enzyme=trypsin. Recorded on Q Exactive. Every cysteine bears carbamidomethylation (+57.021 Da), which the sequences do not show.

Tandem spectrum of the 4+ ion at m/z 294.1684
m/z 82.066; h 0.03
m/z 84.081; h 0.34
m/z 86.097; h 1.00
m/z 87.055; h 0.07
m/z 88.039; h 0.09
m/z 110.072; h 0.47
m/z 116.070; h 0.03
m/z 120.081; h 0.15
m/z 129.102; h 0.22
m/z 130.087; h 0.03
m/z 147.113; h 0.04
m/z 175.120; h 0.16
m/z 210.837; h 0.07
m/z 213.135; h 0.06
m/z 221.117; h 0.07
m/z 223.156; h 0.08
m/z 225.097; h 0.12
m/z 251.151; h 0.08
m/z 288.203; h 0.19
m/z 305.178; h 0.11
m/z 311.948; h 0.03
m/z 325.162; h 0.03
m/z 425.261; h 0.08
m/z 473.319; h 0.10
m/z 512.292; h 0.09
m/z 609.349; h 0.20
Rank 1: INSHLPSHIR (prob. 0.99)
PTMs: none | Molecular formula: C51H84N18O14 | Calculated monoisotopic mass: 1172.6414 Da | Bond coverage: 5 of 9 | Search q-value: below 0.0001 | Residues whose order the peaks leave open: I1-L5
Identified fragments: 175.12 y1; 288.20 y2; 425.26 y3; 213.14 y3^2+; 512.29 y4; 609.35 y5; 305.18 y5^2+; 223.16 internal HL-CO; 225.10 internal SH; 251.15 internal HL; 86.10 Imm-L/I; 87.06 Imm-N; 110.07 Imm-H